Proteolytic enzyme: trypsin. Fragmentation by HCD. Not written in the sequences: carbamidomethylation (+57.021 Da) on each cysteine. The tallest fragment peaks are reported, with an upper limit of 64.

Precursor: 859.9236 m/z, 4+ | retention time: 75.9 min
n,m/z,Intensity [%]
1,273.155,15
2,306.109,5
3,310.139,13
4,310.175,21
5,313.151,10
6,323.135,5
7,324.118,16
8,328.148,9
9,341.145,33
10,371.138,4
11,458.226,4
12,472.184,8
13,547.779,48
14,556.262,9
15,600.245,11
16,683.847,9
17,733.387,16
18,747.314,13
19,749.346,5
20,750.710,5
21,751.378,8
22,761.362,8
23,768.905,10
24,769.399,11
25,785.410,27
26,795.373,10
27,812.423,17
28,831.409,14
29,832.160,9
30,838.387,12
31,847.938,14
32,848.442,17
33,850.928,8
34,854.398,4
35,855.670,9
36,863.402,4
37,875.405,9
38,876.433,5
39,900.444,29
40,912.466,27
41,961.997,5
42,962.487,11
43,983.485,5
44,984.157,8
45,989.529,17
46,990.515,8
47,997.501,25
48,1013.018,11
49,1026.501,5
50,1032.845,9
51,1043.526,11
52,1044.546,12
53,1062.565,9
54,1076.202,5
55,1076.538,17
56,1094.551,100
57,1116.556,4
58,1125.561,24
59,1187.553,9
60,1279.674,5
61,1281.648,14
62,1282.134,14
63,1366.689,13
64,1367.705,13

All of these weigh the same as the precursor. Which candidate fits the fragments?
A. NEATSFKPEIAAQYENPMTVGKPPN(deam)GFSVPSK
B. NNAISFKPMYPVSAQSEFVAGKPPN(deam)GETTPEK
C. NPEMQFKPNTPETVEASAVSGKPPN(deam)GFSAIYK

C, i.e. NPEMQFKPNTPETVEASAVSGKPPN(deam)GFSAIYK.

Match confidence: very strong, 99%
Fragment ions: y_10 (1094.551); y_10^2 (547.779); b_3 (341.145); y_8 (900.444); y_7 (785.410); y_18^2 (912.466); y_9 (997.501); y_22^2 (1125.561); y_2 (310.175); y_10-H2O (1076.538); y_17^2+i (848.442); y_16^2 (812.423); b_3-NH3 (324.118); y_14^2 (733.387); int. SGK (273.155); y_17^2 (847.938); y_31^4 (831.409); y_25^2 (1281.648); b_6 (747.314); y_13 (1366.689); int. PPN(deam) (310.139); b_5 (600.245); a_3 (313.151); y_15^2 (768.905); y_13^2 (683.847); prec-NH3^4 (855.670); b_7 (875.405); b_10 (1187.553); int. TPE (328.148); int. PETVE (556.262); y_29^3 (1032.845); b_4 (472.184); int. PEMQFK (761.362); y_22^3 (750.710); b_13-NH3^2 (749.346); y_12 (1279.674); y_19^2 (961.997); b_3-H2O (323.135); b_15-NH3^2 (863.402); y_22-H2O^2 (1116.556)